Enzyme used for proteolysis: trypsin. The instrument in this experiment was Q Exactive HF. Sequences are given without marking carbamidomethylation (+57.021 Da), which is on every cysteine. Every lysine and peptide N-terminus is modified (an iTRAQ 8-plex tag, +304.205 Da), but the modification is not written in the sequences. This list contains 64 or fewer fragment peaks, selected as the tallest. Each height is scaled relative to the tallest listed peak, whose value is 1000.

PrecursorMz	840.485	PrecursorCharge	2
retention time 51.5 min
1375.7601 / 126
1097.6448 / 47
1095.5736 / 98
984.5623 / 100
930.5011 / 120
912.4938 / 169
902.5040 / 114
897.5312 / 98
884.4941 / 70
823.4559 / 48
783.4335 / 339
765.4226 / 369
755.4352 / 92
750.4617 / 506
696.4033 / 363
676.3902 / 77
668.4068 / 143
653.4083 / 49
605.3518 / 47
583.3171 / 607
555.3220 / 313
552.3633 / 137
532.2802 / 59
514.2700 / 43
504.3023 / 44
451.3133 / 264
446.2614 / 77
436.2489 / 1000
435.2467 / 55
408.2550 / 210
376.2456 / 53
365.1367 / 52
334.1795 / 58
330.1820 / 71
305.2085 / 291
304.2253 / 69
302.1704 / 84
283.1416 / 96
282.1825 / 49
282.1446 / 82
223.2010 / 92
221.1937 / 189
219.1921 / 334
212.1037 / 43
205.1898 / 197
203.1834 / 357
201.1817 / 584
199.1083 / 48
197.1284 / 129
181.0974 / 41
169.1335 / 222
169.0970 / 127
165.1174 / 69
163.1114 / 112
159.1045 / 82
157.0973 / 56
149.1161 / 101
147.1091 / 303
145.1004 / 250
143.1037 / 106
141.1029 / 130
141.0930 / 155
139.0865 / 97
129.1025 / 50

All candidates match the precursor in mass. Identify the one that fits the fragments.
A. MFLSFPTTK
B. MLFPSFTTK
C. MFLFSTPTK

A

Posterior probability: 0.99
Fragment matches: b(1) 436.2489 | b(2) 583.3171 | y(4) 750.4617 | b(4)-H2O 765.4226 | b(3) 696.4033 | b(4) 783.4335 | a(2) 555.3220 | cleaved tag 305.2085 | y(1) 451.3133 | a(1) 408.2550 | b(5)-H2O 912.4938 | a(3) 668.4068 | y(2) 552.3633 | b(5) 930.5011 | a(5) 902.5040 | y(6) 984.5623 | y(5) 897.5312 | a(4) 755.4352 | y(3) 653.4083 | internal PT 199.1083 | y(7) 1097.6448 | internal PT-H2O 181.0974